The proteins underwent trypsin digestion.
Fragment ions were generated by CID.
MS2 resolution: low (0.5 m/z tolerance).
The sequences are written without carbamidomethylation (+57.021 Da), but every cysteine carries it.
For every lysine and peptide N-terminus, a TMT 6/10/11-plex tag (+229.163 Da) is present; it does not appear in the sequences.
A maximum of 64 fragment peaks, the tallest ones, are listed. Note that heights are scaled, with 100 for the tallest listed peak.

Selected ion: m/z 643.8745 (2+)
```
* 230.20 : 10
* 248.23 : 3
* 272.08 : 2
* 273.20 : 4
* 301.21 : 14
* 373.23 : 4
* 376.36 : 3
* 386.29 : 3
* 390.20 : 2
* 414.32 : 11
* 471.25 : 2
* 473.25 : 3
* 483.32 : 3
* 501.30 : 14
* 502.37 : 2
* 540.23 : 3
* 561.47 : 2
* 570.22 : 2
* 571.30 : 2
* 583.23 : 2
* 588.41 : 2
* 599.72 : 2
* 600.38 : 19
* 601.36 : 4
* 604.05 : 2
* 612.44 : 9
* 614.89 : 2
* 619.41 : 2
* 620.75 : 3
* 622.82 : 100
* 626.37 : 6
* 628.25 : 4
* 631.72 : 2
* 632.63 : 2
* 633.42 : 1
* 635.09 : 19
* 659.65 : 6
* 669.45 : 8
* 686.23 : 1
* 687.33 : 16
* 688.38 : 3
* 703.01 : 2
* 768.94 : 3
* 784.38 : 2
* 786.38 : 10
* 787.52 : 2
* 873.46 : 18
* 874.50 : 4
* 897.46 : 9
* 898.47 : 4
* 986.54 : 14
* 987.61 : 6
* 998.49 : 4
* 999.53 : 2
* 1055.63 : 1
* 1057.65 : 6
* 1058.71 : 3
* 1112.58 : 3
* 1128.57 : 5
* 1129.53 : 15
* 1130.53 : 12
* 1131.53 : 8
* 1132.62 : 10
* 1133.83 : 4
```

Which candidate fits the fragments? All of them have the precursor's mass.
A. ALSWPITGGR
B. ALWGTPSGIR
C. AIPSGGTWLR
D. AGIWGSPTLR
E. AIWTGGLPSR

The answer is A.

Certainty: very high
Ion assignments: 272.08 y3-NH3; 273.20 a1; 301.21 b1; 373.23 y4-NH3; 386.29 a2; 390.20 y4; 414.32 b2; 473.25 a3; 483.32 b3-H2O; 501.30 b3; 502.37 b3 iso1; 583.23 y6-NH3; 600.38 y6; 601.36 y6 iso1; 635.09 precursor-H2O(2+); 669.45 b4-H2O; 687.33 b4; 688.38 b4 iso1; 786.38 y7; 787.52 y7 iso1; 873.46 y8; 874.50 y8 iso1; 897.46 b6; 898.47 b6 iso1; 986.54 y9; 987.61 y9 iso1; 998.49 b7; 999.53 b7 iso1; 1055.63 b8; 1112.58 b9